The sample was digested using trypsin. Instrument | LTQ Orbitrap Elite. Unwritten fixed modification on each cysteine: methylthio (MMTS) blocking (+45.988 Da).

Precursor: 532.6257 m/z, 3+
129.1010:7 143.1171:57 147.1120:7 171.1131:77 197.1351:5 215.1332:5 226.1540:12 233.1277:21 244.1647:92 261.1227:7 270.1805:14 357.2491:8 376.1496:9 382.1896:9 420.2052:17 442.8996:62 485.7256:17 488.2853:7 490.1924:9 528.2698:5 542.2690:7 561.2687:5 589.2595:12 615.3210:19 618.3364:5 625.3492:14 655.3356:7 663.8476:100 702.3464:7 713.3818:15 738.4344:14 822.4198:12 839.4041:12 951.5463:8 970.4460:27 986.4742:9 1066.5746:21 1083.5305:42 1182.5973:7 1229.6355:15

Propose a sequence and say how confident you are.
#1 AVVPYDNVLHMIPK, near certain

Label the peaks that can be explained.
- y1, 147.11
- y2, 244.16
- y3, 357.25
- y4, 488.29
- y5, 625.35
- y6, 738.43
- y8, 951.55
- y9, 1066.57
- y10, 1229.64
- y10²⁺, 615.32
- y11²⁺, 663.85
- y11³⁺, 442.90
- y12²⁺, 713.38
- b2, 171.11
- b3, 270.18
- y1-H2O, 129.10
- y2-H2O, 226.15
- y11-NH3²⁺, 655.34
- a2, 143.12
- internal PY-CO, 233.13
- internal PY, 261.12
- internal PYD, 376.15
- internal LHM, 382.19
- internal PYDN, 490.19
- internal PYDNV, 589.26
- internal PYDNVL, 702.35